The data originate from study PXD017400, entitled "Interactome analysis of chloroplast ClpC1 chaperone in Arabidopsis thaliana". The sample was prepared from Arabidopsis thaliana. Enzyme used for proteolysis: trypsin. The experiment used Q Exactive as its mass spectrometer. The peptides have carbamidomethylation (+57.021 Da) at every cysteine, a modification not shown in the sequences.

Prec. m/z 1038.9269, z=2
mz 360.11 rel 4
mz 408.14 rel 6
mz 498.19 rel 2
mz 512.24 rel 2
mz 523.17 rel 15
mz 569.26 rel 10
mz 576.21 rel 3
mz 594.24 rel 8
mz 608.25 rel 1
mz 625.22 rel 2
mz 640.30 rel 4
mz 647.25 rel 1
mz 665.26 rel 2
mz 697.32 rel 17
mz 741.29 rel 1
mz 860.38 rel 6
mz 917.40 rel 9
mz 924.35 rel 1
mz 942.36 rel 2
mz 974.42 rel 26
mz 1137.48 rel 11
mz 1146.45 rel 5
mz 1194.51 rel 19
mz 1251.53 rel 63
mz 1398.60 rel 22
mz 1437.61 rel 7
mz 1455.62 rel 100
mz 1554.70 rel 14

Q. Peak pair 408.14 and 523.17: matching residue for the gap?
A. Observed difference: 115.03. Matching residue: aspartate (D). Residue mass: 115.03.

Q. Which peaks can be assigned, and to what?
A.
| m/z | ion |
|---|---|
| 512.24 | y4 |
| 569.26 | y5 +G |
| 640.30 | y6 +A |
| 697.32 | y7 +G |
| 860.38 | y8 +Y |
| 917.40 | y9 +G |
| 974.42 | y10 +G |
| 1137.48 | y11 +Y |
| 1194.51 | y12 +G |
| 1251.53 | y13 +G |
| 1398.60 | y14 +F |
| 1455.62 | y15 +G |
| 1554.70 | y16 +V |
| 408.14 | b3 +YED |
| 523.17 | b4 +D |
| 1437.61 | y15-H2O |
| 360.11 | internal EDD |

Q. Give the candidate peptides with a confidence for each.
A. YEDDVGFGGYGGYGAGSDYK
Confidence in the match: almost certain
Could also be: none in contention

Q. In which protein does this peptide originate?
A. Oleosin 20.3 kDa (OL2, Q42431), residues 24 to 43.

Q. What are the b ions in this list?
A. b3 and b4.

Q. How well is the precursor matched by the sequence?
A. By calculation the m/z is 1038.9265, which means an error of +0.4 ppm.